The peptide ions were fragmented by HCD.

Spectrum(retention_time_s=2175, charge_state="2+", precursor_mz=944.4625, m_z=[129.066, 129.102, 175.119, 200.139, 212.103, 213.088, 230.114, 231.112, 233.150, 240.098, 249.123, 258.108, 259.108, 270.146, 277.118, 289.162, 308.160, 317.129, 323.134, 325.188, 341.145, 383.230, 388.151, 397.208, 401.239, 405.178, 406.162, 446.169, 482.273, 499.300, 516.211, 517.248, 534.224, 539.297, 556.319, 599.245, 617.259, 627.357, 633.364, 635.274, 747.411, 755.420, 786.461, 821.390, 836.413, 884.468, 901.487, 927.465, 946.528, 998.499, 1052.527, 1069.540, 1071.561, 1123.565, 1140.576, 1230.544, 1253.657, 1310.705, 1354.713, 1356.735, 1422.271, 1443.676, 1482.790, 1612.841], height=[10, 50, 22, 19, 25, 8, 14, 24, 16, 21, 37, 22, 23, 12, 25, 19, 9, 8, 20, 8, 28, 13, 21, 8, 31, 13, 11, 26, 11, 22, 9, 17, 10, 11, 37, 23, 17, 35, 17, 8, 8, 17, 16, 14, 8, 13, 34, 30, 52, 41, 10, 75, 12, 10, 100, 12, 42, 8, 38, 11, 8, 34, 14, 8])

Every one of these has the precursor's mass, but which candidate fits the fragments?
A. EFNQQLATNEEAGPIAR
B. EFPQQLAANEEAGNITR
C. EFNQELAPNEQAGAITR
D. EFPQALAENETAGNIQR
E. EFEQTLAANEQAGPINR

The answer is E.

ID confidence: almost certain
Peak assignments:
AG internal 129.066
y1 175.119
QT-H2O internal 212.103
QT internal 230.114
EQ-H2O internal 240.098
a2 249.123
EQ internal 258.108
b2-H2O 259.108
b2 277.118
y2 289.162
PIN internal 325.188
b3-H2O 388.151
FEQ internal 405.178
b3 406.162
y4-NH3 482.273
y4 499.300
b4-H2O 516.211
b4 534.224
y5-NH3 539.297
y5 556.319
b5-H2O 617.259
y6 627.357
b5 635.274
y7 755.420
y8 884.468
y9 998.499
y10-NH3 1052.527
y10 1069.540
y11-NH3 1123.565
y11 1140.576
y12 1253.657
y13 1354.713
y14 1482.790